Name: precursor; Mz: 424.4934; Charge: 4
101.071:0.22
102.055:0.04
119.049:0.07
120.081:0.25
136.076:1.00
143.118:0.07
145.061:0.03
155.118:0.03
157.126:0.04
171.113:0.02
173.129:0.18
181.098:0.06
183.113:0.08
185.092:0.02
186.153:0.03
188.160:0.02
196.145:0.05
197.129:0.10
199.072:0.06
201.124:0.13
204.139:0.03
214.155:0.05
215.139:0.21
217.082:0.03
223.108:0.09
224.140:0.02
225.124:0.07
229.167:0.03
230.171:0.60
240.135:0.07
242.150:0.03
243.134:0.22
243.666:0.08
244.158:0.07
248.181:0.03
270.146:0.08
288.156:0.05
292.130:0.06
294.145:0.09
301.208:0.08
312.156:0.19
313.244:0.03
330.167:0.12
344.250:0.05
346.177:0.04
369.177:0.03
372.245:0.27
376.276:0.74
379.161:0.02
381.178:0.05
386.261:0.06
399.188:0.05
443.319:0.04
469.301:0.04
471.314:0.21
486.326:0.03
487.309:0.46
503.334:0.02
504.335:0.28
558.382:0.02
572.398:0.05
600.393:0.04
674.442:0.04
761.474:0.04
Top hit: LESLSYQLSGLQK[TMT6plex] 99%
PTMs: a TMT 6/10/11-plex tag on K13
Molecular formula: C73[13C]4H128N17[15N]O24
Theoretical neutral mass: 1693.9453 Da
Explained intensity: 71%
Cleavages seen: 6 of 12
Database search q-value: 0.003
Protein match: Lamin-B2 (LMNB2, Q03252)
Residues: 314-326
Peak labels: 101.071 is Imm-Q; 102.055 is Imm-E; 136.076 is Imm-Y; 143.118 is internal GL-CO; 145.061 is internal SG; 171.113 is internal GL; 173.129 is internal SL-CO; 183.113 is internal SL-H2O; 199.072 is internal ES-H2O; 201.124 is internal SL; 214.155 is internal QL-CO; 215.139 is a2; 217.082 is internal ES; 225.124 is b2-H2O; 230.171 is tag ion; 242.150 is internal QL; 243.134 is b2; 244.158 is y2-NH3^2; 270.146 is internal SLS-H2O; 288.156 is internal SLS; 292.130 is internal YQ; 312.156 is b3-H2O; 330.167 is b3; 376.276 is y1; 379.161 is internal SYQ; 486.326 is y2-H2O; 487.309 is y2-NH3; 504.335 is y2; 600.393 is y3-NH3; 674.442 is y4; 761.474 is y5

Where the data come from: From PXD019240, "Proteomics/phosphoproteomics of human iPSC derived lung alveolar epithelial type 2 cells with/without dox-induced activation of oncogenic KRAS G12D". Sample source (organism): Homo sapiens. Digest: trypsin. The instrument used was Q Exactive HF-X. Fragments with a clear isotope pattern were recalculated as singly charged ions.